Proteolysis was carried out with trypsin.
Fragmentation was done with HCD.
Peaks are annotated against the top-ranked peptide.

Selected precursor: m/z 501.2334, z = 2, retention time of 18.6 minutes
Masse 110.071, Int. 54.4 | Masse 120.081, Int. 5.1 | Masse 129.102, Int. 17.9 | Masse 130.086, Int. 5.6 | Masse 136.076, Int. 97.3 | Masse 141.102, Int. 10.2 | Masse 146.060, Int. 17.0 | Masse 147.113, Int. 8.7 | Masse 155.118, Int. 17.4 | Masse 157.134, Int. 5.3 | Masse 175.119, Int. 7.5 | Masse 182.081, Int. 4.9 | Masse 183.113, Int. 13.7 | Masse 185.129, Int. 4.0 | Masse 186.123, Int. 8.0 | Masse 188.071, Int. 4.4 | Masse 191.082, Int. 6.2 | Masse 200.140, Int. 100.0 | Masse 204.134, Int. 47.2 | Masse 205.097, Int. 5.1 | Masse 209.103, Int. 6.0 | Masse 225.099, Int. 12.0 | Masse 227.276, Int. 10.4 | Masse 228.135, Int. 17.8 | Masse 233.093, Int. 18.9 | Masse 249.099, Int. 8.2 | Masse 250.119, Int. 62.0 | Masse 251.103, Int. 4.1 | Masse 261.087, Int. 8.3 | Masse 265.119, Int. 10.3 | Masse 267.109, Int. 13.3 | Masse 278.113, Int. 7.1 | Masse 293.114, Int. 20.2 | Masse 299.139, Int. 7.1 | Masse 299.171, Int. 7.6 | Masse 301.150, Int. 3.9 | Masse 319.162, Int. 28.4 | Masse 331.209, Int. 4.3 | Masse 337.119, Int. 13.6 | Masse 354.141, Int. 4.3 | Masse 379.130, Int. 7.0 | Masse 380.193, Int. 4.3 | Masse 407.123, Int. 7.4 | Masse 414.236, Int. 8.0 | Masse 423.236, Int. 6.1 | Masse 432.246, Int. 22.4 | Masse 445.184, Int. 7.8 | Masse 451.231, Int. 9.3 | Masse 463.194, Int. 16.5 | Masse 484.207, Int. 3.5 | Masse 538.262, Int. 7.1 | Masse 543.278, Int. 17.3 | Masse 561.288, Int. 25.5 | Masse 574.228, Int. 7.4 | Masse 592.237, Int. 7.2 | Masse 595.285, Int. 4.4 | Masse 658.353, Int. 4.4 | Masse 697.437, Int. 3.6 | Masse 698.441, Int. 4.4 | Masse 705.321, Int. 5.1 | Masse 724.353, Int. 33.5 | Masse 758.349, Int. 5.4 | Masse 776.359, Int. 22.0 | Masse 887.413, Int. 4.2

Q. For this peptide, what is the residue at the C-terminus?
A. K = lysine.

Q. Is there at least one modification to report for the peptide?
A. Nope.

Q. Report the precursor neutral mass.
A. 1000.452 Da, calculated as (m/z − 1.00728) × 2.

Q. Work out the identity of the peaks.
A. 129.10 [y1-H2O+], 130.09 [y1-NH3+], 136.08 [imm. Y], 147.11 [y1+], 186.12 [y2-H2O+], 204.13 [y2+], 250.12 [a2+], 261.09 [b2-NH3+], 278.11 [b2+], 301.15 [y3-H2O+], 319.16 [y3+], 414.24 [y4-H2O+], 432.25 [y4+], 543.28 [y5-H2O+], 561.29 [y5+], 724.35 [y6+], 887.41 [y7+]

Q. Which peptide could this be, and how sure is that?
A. {"NYYELDGK": "99%"}

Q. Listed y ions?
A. y1, y2, y3, y4, y5, y6 and y7.

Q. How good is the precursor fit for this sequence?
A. Computed m/z 501.2324, giving +2.1 ppm error.

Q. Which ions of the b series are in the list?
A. b2.

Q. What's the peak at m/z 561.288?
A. m/z 561.288 is labelled y5+, which refers to the last 5 residues (ELDGK), charge 1+.